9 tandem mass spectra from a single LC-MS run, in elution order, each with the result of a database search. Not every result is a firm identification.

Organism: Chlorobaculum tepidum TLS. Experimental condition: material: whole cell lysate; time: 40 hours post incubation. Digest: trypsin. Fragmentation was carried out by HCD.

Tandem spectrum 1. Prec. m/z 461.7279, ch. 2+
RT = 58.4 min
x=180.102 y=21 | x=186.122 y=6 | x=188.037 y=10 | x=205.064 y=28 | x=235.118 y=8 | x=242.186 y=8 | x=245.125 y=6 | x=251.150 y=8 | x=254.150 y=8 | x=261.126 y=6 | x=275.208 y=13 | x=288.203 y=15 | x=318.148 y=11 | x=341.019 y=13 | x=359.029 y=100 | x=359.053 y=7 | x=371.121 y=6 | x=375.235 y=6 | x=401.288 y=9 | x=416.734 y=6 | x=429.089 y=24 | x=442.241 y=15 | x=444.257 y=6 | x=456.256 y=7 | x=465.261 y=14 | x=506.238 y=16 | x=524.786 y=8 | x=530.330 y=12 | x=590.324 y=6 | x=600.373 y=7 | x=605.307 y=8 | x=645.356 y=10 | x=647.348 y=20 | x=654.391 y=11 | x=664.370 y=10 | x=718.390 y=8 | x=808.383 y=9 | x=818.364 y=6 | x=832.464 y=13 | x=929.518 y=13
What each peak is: 205.064 is b2, 245.125 is y2-17, 254.150 is b3-64, 318.148 is b3, 442.241 is y4-64, 506.238 is y4, 605.307 is y5, 654.391 is y6-64, 718.390 is y6
First choice: GM[Oxidation]LVPM[Oxidation]SR
Certainty: 0.90
Could also be: none found
Backbone bonds with an ion: 3 of 7 | Taxon: Chlorobaculum tepidum | Order not fixed by the main ion series: G1-M2, P5-R8

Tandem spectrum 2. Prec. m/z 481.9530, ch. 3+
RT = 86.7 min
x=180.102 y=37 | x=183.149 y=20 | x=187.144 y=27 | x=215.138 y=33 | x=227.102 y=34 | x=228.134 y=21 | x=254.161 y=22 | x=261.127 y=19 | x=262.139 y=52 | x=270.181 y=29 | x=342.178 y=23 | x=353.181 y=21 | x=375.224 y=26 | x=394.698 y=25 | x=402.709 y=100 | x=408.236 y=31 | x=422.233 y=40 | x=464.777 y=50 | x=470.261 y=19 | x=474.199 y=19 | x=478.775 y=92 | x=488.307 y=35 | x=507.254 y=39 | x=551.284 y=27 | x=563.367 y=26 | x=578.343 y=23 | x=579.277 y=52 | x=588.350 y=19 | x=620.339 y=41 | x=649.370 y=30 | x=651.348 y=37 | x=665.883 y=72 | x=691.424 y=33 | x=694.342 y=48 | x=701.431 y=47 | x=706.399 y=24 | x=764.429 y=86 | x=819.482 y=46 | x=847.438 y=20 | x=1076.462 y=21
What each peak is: 183.149 is a2, 262.139 is y2, 375.224 is y3, 470.261 is b8-17(2+), 478.775 is b8(2+), 488.307 is y4, 563.367 is b5, 578.343 is int PRPVQ, 649.370 is b11(2+), 665.883 is y11(2+), 691.424 is b6, 706.399 is int PRPVQQ, 819.482 is b7
First choice: LPRPVQQHLIDK
Certainty: 0.99
Could also be: none found
Backbone bonds with an ion: 8 of 11 | Taxon: Chlorobaculum tepidum | Order not fixed by the main ion series: P2-V5

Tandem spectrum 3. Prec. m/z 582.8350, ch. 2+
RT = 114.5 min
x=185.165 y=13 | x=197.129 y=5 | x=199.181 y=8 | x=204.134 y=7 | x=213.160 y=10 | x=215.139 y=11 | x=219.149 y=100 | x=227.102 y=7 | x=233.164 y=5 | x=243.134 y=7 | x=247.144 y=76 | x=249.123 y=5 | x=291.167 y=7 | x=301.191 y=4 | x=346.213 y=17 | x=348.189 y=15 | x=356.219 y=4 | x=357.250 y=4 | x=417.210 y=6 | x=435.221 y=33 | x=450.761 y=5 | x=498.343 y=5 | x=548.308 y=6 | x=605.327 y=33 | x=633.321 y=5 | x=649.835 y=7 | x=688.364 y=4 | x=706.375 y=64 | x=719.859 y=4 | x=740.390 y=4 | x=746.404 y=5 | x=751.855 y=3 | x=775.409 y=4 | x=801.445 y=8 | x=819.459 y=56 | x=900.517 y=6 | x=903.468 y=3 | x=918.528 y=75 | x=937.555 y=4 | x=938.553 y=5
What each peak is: 185.165 is int VL-28, 197.129 is int LT-18, 204.134 is y2, 213.160 is int VL, 215.139 is int LT, 219.149 is a2, 247.144 is b2, 291.167 is y3, 346.213 is b3, 348.189 is y4, 417.210 is y5-18, 435.221 is y5, 450.761 is y10-18(2+), 548.308 is y6, 605.327 is y7, 688.364 is y8-18, 706.375 is y8, 801.445 is y9-18, 819.459 is y9, 900.517 is y10-18, 918.528 is y10
First choice: FVVLTGLSGSGK
Certainty: 0.99
Could also be: none found
Backbone bonds with an ion: 9 of 11 | Taxon: Chlorobaculum tepidum | Order not fixed by the main ion series: F1-V2, G11-K12

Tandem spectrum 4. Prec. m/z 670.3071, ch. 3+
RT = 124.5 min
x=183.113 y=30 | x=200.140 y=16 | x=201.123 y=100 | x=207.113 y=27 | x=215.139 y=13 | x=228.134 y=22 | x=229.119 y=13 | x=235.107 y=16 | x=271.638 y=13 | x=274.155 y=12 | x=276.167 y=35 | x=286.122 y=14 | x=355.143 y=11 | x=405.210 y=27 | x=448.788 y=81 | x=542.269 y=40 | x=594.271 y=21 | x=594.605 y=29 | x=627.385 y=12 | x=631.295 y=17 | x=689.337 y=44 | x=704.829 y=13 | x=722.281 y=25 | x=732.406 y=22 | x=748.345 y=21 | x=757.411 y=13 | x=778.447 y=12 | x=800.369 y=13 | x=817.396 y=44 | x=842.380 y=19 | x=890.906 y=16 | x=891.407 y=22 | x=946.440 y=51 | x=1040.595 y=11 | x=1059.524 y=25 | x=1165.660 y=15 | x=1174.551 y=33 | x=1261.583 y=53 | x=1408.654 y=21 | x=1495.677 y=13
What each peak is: 201.123 is a2, 207.113 is int SF-28, 229.119 is b2, 235.107 is int SF, 271.638 is y4(2+), 276.167 is y2, 286.122 is int PGM, 405.210 is y3, 542.269 is y4, 594.271 is y15(3+), 594.605 is y15(3+) isotope, 631.295 is y10(2+), 689.337 is y5, 704.829 is y11(2+), 800.369 is y6-17, 817.396 is y6, 842.380 is y14(2+), 890.906 is y15(2+), 891.407 is y15(2+) isotope, 946.440 is y7, 1059.524 is y8, 1174.551 is y9, 1261.583 is y10, 1408.654 is y11, 1495.677 is y12
First choice: EVPGMSFSDIEQFHETR
Certainty: 0.99
Could also be: none found
Backbone bonds with an ion: 13 of 16 | Taxon: Chlorobaculum tepidum | Order not fixed by the main ion series: E1-V2, G4-M5, T16-R17

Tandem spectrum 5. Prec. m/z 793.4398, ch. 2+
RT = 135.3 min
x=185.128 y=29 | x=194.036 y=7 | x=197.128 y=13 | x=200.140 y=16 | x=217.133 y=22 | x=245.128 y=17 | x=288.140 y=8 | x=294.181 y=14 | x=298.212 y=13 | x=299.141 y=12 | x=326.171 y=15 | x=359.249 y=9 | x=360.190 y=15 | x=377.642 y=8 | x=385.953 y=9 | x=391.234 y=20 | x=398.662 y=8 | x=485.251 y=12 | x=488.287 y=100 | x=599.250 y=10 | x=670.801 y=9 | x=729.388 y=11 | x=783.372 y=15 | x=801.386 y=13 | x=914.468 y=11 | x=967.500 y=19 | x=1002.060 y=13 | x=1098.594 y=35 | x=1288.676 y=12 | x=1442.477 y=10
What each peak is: 185.128 is b2, 217.133 is int PF-28, 245.128 is int PF, 294.181 is y2, 298.212 is b3, 391.234 is y3, 485.251 is int HSFI, 488.287 is y4, 967.500 is b10-18, 1098.594 is b11, 1288.676 is y12
First choice: AIIATGSHSFIPPFK
Certainty: 0.90
Could also be: none found
Backbone bonds with an ion: 5 of 14 | Taxon: Chlorobaculum tepidum | Order not fixed by the main ion series: A1-I2, A4-I11, F14-K15

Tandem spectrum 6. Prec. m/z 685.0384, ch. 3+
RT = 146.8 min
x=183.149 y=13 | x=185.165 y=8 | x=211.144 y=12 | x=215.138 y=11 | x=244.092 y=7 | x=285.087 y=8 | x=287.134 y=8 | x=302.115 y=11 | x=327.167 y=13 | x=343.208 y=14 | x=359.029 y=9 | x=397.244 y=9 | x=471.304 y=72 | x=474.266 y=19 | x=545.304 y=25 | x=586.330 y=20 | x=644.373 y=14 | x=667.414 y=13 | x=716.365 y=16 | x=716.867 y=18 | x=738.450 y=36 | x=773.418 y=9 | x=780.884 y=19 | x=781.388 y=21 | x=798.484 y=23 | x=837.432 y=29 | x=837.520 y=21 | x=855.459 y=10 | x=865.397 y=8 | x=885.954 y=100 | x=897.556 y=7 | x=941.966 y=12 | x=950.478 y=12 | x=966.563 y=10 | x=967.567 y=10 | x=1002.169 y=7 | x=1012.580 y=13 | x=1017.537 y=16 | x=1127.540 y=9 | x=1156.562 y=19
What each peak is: 215.138 is a2, 343.208 is y6(2+), 471.304 is y4, 586.330 is y5, 798.484 is y7, 855.459 is b8, 897.556 is y8, 1012.580 is y9, 1156.562 is b10
First choice: ELNKEAGLWDVLVDPARK
Certainty: 0.90
Could also be: none found
Backbone bonds with an ion: 7 of 17 | Taxon: Chlorobaculum tepidum | Order not fixed by the main ion series: E1-L8, P15-K18
Further peaks fit a co-eluting peptide: LGLKPSAAVEPLEEREPFEVAGLER, charge 4, m/z 684.87; its peaks: 474.266 is y4, 545.304 is y5, 644.373 is y6, 667.414 is b7, 738.450 is b8, 773.418 is y7, 837.520 is b9, 966.563 is b10, 1017.537 is y9

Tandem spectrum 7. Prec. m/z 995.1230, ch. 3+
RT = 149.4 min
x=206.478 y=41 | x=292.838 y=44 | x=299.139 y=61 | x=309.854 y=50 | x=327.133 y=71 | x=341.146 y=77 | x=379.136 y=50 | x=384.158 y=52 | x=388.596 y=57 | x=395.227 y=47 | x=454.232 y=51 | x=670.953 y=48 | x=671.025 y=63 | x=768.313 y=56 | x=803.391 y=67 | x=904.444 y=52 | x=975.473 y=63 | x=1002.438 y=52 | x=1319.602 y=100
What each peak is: 299.139 is a2, 327.133 is b2, 341.146 is int PEN, 395.227 is y3, 803.391 is y7, 904.444 is y8, 975.473 is y9, 1319.602 is y12
First choice: YYYGYTSVDPENLVTDQATSYASFTK
Certainty: 0.60
Could also be: other 0.40

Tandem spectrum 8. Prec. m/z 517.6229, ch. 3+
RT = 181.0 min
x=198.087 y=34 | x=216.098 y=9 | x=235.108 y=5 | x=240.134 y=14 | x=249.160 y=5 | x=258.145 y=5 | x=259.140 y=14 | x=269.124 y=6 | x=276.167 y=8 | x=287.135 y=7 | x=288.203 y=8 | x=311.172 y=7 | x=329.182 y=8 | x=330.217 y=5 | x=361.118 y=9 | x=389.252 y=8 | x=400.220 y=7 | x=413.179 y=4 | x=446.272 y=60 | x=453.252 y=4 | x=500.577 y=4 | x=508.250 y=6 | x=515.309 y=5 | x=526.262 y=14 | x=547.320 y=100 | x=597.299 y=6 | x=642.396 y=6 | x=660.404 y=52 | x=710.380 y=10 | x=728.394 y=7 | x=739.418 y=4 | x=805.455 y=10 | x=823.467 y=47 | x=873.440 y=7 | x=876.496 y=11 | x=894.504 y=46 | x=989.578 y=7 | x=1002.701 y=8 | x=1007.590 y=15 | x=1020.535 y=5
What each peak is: 198.087 is b3-18, 216.098 is b3, 235.108 is int AY, 240.134 is int GSI-18, 258.145 is int GSI, 259.140 is y2-17, 269.124 is b4-18, 276.167 is y2, 287.135 is b4, 329.182 is int AGSI, 389.252 is y3, 413.179 is b6-18, 446.272 is y4, 526.262 is b7-18, 547.320 is y5, 642.396 is y6-18, 660.404 is y6, 710.380 is b9-18, 728.394 is b9, 805.455 is y7-18, 823.467 is y7, 873.440 is b10-18, 876.496 is y8-18, 894.504 is y8, 989.578 is y9-18, 1007.590 is y9
First choice: GSAAGSIIAYLTGITR
Certainty: 0.99
Could also be: none found
Backbone bonds with an ion: 10 of 15 | Taxon: Chlorobaculum tepidum | Order not fixed by the main ion series: G1-A3, G5-I7, T15-R16

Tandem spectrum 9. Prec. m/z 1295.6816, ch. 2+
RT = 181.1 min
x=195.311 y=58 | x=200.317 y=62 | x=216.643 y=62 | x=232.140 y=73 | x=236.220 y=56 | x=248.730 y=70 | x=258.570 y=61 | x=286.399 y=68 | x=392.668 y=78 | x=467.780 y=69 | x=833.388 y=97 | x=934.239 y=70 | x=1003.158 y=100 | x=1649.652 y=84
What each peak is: 232.140 is y2, 833.388 is y7
First choice: LLQGAGIVAQSISTITGFPEIM[Oxidation]DGR
Certainty: 0.60
Could also be: other 0.40